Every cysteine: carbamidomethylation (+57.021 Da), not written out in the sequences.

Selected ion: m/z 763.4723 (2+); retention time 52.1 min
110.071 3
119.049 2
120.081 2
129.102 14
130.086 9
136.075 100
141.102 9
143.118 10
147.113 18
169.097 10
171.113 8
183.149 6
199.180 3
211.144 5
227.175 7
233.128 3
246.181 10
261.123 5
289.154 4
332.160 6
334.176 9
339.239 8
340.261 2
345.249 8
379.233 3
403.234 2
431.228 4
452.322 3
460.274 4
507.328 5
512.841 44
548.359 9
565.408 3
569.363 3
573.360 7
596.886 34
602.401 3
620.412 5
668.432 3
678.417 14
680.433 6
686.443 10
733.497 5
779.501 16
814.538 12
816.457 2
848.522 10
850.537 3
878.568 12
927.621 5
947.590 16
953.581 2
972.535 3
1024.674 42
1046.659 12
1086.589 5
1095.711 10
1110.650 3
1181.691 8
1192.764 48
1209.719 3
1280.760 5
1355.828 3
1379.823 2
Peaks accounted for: 129.102: y_1-H2O | 130.086: y_1-NH3 | 136.075: imm. Y | 141.102: int PA-CO | 143.118: a_2 | 147.113: y_1 | 169.097: int PA | 171.113: b_2 | 183.149: int PL-CO | 199.180: int II-CO | 211.144: int PL | 227.175: int II | 233.128: int YP-CO | 246.181: y_2 | 261.123: int YP | 332.160: int YPA | 334.176: b_3 | 339.239: int PLK | 345.249: y_3 | 379.233: int PAPL | 403.234: a_4 | 431.228: b_4 | 452.322: int PLKI | 460.274: y_4 | 507.328: int PAPLK | 512.841: y_9²⁺ | 548.359: y_10²⁺ | 565.408: int PLKII | 573.360: y_5 | 596.886: y_11²⁺ | 620.412: int PAPLKI | 668.432: y_6-H2O | 678.417: y_12²⁺ | 680.433: int PLKIID | 686.443: y_6 | 814.538: y_7 | 927.621: y_8 | 953.581: b_9 | 1024.674: y_9 | 1095.711: y_10 | 1181.691: b_11 | 1192.764: y_11 | 1280.760: b_12 | 1355.828: y_12 | 1379.823: b_13
Peptide: GLYPAPLKIIDVVK (99%)
Elemental formula: C74H124N16O18 | Theoretical neutral mass: 1524.9280 Da | Precursor mass error: +1.4 ppm | Share of listed intensity explained: 83% | Bond coverage: 12 of 13 | From protein: Trifunctional enzyme subunit alpha, mitochondrial (HADHA, P40939) | Taxon: Homo sapiens | Measured neutral mass: 1524.930 Da | Residues the ladder does not order: G1-L2

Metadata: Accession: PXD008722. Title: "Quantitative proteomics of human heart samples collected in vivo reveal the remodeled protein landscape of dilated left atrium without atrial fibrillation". The specimen is from Homo sapiens. Sample details: material: right atrium biopsy; clinical group: mitral valve regurgitation; fraction: 6. Protein digestion was performed with trypsin. These are HCD spectra acquired on Q Exactive.